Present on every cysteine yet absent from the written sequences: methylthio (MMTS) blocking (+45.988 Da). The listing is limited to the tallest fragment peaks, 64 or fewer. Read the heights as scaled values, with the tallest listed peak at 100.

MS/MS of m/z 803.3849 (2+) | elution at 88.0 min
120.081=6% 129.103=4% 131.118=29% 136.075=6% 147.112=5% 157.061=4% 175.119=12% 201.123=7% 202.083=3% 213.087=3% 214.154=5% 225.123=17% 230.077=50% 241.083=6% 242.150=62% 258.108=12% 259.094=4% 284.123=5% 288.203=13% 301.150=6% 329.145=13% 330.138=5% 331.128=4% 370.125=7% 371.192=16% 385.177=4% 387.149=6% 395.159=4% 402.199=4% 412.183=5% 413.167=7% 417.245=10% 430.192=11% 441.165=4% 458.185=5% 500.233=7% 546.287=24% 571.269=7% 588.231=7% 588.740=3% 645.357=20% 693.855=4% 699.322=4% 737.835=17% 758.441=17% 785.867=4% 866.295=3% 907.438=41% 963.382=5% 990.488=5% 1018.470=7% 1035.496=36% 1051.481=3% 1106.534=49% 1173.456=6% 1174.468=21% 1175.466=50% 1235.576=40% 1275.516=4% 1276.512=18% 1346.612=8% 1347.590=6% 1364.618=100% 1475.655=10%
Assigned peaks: y11 (1364.618) | b2 (242.150) | y9 (1106.534) | y7 (907.438) | y10 (1235.576) | y8 (1035.496) | y4 (546.287) | y5 (645.357) | y12-18(2+) (737.835) | y6 (758.441) | b2-17 (225.123) | b3 (371.192) | EAQ internal (329.145) | y2 (288.203) | y1 (175.119) | QE internal (258.108) | y3 (417.245) | y12-17 (1475.655) | y11-18 (1346.612) | b4 (500.233) | b5 (571.269) | y8-17 (1018.470) | y11-17 (1347.590) | EE-18 internal (241.083) | QEE internal (387.149) | a2 (214.154) | QEEA internal (458.185) | EE internal (259.094)
Candidates, best first:
  IQEEAQCLVEELR - 0.99
PTMs: only the fixed ones
Cleavages seen: 11 of 12

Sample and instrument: In terms of species, the sample is from Rattus norvegicus. Enzyme used for proteolysis: trypsin. Run on Orbitrap Exploris 480, fragmented with HCD.